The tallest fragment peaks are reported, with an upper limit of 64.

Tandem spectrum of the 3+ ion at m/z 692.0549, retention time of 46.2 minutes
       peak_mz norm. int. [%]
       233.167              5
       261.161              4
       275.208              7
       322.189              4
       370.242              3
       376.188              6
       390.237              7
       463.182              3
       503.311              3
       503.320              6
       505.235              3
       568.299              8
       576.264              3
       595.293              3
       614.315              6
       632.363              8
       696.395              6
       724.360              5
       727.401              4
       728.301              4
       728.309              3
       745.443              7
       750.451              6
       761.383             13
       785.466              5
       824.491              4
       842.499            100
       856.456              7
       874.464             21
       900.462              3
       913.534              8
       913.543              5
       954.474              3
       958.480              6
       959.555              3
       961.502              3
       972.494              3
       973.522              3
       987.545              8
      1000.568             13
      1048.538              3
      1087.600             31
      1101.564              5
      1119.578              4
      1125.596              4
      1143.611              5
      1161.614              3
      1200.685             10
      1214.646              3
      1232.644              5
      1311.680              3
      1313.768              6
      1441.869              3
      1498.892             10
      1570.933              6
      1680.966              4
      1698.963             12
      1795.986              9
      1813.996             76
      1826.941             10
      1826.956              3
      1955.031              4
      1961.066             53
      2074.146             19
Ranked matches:
* IFDEAGKLISSAPLEIN[Deamidated]KK [0.95]
Precursor mass error: +3.4 ppm; Intensity explained: 83%; Bond coverage: 17 of 18; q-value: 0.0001; Source protein: T9SS C-terminal target domain-containing protein (D1632_17680, A0A3M7L6A9); Protein positions: 232-250; Observed mass: 2073.143 Da; Residues the ladder does not order: none
Assigned peaks:
- 275.208: y2
- 390.237: y3
- 503.320: y4
- 632.363: y5
- 745.443: y6
- 842.499: y7
- 913.534: y8
- 1000.568: y9
- 1087.600: y10
- 1200.685: y11
- 1313.768: y12
- 1441.869: y13
- 1498.892: y14
- 785.466: y15++
- 1698.963: y16
- 1813.996: y17
- 1961.066: y18
- 261.161: b2
- 376.188: b3
- 505.235: b4
- 576.264: b5
- 761.383: b7
- 874.464: b8
- 987.545: b9
- 1161.614: b11
- 1232.644: b12
- 824.491: y7-H2O
- 1680.966: y16-H2O
- 1795.986: y17-H2O
- 856.456: b8-H2O
- 1143.611: b11-H2O
- 1214.646: b12-H2O
- 1311.680: b13-H2O
- 233.167: a2
- 959.555: a9
- 2074.146: precursor
- 370.242: internal AGKL
- 463.182: internal FDEA
- 568.299: internal PLEIN[Deamidated]
- 696.395: internal PLEIN[Deamidated]K

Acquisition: The sample analysed here came from Chryseobacterium nematophagum. Conditions of this sample: material: culture supernatant (secreted proteins); genotype: wild type; time: overnight culture; extract: TCA precipitation. Digestion of the proteins employed trypsin. Instrument: timsTOF HT.